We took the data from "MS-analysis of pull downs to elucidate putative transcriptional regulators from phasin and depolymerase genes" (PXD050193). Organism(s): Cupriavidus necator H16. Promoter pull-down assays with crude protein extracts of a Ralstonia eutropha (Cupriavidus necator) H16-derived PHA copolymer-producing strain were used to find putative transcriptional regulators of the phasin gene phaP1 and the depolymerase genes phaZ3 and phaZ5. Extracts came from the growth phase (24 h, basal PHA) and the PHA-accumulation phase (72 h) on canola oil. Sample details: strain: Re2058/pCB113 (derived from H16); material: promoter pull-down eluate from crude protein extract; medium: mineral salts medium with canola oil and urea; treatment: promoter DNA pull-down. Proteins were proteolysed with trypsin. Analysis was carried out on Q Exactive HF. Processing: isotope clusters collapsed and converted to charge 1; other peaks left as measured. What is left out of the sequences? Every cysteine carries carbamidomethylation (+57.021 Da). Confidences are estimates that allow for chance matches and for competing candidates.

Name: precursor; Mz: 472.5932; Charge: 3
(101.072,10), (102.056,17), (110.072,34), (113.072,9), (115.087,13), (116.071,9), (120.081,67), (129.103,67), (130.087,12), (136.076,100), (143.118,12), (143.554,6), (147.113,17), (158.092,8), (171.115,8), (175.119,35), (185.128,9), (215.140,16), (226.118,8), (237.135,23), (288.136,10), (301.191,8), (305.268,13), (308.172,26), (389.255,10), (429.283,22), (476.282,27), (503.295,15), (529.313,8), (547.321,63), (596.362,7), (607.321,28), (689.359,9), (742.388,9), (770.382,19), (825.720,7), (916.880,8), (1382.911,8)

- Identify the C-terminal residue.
  Residue: arginine (R).

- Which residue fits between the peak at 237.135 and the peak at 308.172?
  The separation is 71.037, consistent with alanine (A) at residue mass 71.037.

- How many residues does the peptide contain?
  The peptide is 13 residues long.

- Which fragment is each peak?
  175.119 y1 +R | 389.255 y3 +TI | 476.282 y4 +S | 547.321 y5 +A | 237.135 b2 +VH | 308.172 b3 +A | 607.321 b6 +IAD | 770.382 b7 +Y | 158.092 y1-NH3 | 529.313 y5-H2O | 742.388 a7 | 143.118 int VA-CO | 171.115 int VA | 185.128 int AI | 215.140 int TI | 110.072 imm H | 136.076 imm Y

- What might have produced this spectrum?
  VHAIADYVASTIR
Conf.: confident, 99%

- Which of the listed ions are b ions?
  b2, b3, b6 and b7.

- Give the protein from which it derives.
  DUF1688 family protein (H16_B1596, Q0K0U3), residues 72 to 84.

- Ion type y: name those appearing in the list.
  y1, y3, y4 and y5.

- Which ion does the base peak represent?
  m/z 136.076 is identified as imm Y, representing the immonium ion of tyrosine.